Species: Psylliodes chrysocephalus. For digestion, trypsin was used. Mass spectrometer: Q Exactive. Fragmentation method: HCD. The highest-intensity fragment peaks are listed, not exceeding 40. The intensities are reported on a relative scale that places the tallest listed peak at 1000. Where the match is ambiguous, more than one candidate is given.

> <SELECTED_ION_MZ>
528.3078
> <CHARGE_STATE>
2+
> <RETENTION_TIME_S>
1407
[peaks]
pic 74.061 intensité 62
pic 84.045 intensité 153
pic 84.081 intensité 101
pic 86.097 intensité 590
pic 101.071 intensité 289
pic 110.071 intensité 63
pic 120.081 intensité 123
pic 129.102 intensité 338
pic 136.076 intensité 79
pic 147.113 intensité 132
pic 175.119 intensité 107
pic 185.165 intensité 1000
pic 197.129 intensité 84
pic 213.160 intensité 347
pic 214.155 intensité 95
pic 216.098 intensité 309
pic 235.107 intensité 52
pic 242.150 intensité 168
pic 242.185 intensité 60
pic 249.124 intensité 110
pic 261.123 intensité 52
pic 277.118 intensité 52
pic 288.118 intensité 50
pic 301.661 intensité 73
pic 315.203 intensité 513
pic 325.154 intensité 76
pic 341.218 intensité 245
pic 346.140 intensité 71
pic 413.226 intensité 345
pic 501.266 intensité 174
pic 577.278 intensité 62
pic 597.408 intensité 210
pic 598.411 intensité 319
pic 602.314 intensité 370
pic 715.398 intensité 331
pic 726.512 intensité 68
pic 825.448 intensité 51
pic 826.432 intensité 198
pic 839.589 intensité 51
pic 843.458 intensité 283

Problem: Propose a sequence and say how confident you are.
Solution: VIQITGEPAK (prob. 0.99)

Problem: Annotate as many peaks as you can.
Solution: 74.061 (T immonium), 84.045 (E-H2O immonium), 84.081 (K-NH3 immonium), 86.097 (L/I immonium), 101.071 (Q immonium), 129.102 (y1-H2O), 147.113 (y1), 185.165 (a2), 213.160 (b2), 214.155 (int. IQ-CO), 242.150 (int. IQ), 288.118 (int. TGE), 301.661 (y6(2+)), 315.203 (y3), 341.218 (b3), 413.226 (y8-H2O(2+)), 501.266 (y5), 602.314 (y6), 715.398 (y7), 825.448 (y8-H2O), 826.432 (y8-NH3), 843.458 (y8)

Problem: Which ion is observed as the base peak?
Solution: The ion at m/z 185.165 is a2, corresponding to the first 2 residues (VI), charge 1+, minus CO.

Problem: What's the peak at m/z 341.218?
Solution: m/z 341.218: b3, the first 3 residues (VIQ), charge 1+.

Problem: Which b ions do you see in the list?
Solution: b2 and b3.